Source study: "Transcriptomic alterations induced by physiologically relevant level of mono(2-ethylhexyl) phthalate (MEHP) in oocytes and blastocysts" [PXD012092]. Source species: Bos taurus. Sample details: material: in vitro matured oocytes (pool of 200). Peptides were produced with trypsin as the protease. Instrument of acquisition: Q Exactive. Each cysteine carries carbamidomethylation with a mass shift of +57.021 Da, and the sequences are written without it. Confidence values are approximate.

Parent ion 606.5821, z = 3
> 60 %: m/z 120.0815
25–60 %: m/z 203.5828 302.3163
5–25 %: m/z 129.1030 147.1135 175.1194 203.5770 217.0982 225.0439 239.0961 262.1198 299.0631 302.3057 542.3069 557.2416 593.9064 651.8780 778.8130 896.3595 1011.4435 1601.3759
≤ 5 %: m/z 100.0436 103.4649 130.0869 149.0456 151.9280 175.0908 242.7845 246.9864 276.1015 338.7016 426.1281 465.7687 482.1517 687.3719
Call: FNCEENKHSDSCYK (very likely, 90%)
PTMs: only the fixed ones | Molecular formula: C74H108N22O28S2 | Monoisotopic mass: 1816.7145 Da | Mass error: +5.5 ppm | Intensity explained: 38% | Backbone bonds with an ion: 4 of 13 | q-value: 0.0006 | From protein: Cytochrome c oxidase assembly factor 7 (COA7, A0AAA9TD90) | Location: 60-73 | Protein's organism: Bos taurus
Peak labels: [(120.0815, "imm F"), (129.1030, "y1-H2O"), (130.0869, "y1-NH3"), (147.1135, "y1"), (262.1198, "b2"), (557.2416, "y4"), (778.8130, "y12(2+)"), (896.3595, "y7")]